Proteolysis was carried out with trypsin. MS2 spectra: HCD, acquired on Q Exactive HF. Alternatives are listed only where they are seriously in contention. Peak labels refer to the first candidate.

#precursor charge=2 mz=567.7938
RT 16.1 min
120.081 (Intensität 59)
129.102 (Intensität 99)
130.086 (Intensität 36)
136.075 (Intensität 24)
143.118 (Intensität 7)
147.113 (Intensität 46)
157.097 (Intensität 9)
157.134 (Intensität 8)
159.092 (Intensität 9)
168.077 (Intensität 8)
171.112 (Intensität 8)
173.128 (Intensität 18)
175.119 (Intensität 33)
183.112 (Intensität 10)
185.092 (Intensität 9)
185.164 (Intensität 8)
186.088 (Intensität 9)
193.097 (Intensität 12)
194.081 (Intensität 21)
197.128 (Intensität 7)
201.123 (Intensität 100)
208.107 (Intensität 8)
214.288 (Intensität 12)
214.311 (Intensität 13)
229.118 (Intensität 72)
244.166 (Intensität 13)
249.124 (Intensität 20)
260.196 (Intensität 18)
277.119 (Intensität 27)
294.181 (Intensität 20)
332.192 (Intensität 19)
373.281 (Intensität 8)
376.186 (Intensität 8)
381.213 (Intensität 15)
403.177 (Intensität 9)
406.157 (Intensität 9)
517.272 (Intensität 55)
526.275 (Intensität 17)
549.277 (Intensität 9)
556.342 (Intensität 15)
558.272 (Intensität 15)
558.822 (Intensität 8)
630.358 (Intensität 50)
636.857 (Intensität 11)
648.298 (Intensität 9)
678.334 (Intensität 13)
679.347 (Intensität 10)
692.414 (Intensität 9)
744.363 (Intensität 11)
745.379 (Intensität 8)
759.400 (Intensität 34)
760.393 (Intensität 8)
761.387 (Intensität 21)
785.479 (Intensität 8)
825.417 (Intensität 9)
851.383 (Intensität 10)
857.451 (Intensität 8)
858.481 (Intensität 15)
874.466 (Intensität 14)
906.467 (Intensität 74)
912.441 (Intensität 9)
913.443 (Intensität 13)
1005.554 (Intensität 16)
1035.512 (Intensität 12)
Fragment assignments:
  147.113 y(1)
  332.192 y(3)
  517.272 y(5)
  630.358 y(6)
  759.400 y(7)
  906.467 y(8)
  1035.512 y(9)
  229.118 b(2)
  376.186 b(3)
  129.102 y(1)-H2O
  130.086 y(1)-NH3
  201.123 a(2)
  143.118 int IG-CO
  171.112 int IG
  186.088 int GQ
  249.124 int EF-CO
  277.119 int EF
  120.081 Imm-F
Call: VEFEIGQGQK, probability 0.99
Modified residues: none; Molecular formula: C50H79N13O17; Calculated monoisotopic mass: 1133.5717 Da; Mass error: +1.2 ppm; Bond coverage: 7 of 9; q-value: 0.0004; Precursor neutral mass: 1133.573 Da; Stretches of unproven order: G6-Q7, G8-Q9
Another precursor seems to contribute: KFENEIILK, 2+, precursor 567.33. Ions: y(2) 260.196, y(3) 373.281, b(5) 648.298, b(6) 761.387, b(7) 874.466, y(8) 1005.554